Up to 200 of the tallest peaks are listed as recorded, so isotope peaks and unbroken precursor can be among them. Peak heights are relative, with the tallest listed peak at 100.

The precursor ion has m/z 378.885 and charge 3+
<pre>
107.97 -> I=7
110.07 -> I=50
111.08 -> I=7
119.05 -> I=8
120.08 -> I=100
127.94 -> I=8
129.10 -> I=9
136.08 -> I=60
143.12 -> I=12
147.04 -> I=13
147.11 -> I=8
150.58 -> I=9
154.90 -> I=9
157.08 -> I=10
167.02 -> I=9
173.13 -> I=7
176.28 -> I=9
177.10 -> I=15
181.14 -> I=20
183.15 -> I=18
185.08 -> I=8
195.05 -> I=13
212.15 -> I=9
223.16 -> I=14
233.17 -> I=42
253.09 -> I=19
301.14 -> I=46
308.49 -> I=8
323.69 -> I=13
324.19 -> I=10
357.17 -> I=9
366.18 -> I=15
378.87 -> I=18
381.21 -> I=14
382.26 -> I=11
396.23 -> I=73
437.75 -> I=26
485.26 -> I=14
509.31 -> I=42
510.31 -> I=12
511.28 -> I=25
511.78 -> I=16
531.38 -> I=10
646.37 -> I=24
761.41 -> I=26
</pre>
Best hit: IFLDHIGGTR(+6)
Probability: 99%
Not ruled out: none
Formula: C45[13C]6H81N15O14 | Calculated mass: 1133.6289 Da | Intensity explained: 59% | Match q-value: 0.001 | Source protein: Protein yippee-like 5 (YPEL5, P62699)
Peak annotations:
immonium H	110.07
immonium H isotope	111.08
immonium F	120.08
y1	181.14
a2	233.17
int(DH)	253.09
y6++	323.69
y6++ isotope	324.19
int(LDH)	366.18
y7++	381.21
y4	396.23
y8++	437.75
y5	509.31
y5 isotope	510.31
y9++	511.28
y9++ isotope	511.78
y6	646.37
y7	761.41

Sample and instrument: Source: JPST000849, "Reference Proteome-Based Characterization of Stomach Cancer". The material is from Homo sapiens. Sample details: strain: SNU-16; material: cells; health: stomach cancer; fraction: fraction 6. The sample was digested using trypsin. How were the spectra acquired? On Q Exactive, using HCD.